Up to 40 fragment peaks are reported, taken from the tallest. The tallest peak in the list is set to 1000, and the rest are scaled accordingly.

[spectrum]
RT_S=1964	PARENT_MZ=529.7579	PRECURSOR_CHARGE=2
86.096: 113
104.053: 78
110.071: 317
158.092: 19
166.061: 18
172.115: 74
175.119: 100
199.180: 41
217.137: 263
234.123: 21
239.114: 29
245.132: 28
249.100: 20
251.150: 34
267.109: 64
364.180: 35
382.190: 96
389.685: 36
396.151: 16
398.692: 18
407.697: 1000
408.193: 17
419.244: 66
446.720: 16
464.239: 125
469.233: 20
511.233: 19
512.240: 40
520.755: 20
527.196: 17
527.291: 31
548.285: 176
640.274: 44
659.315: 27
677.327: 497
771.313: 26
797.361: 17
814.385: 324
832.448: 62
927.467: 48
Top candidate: MLHEEMIR
How sure: 0.99
Next best: n/a
Modifications: none
Elemental formula: C44H75N13O13S2
Mass error: -3.4 ppm
Share of listed intensity explained: 90%
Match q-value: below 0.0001
Peak assignments: y1 175.12, y3 419.24, y4 548.29, y5 677.33, y6 814.39, y6^2+ 407.70, y7 927.47, y7^2+ 464.24, b2 245.13, b3 382.19, b4 511.23, b5 640.27, b6 771.31, y1-NH3 158.09, y5-H2O 659.32, y6-NH3 797.36, y6-H2O^2+ 398.69, b3-H2O 364.18, a2 217.14, precursor-H2O^2+ 520.76, internal-HE-CO 239.11, internal-HE-H2O 249.10, internal-LH 251.15, internal-HE 267.11, internal-HEE 396.15, Imm-L/I 86.10, Imm-M 104.05, Imm-H 110.07

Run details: Organism: Arabidopsis thaliana. Experimental condition: genotype: DCS2 overexpression (YFP tag); treatment: immunoprecipitation bait DCS2 (YFP tag). Cleaved with trypsin. Measured on Orbitrap Fusion (HCD).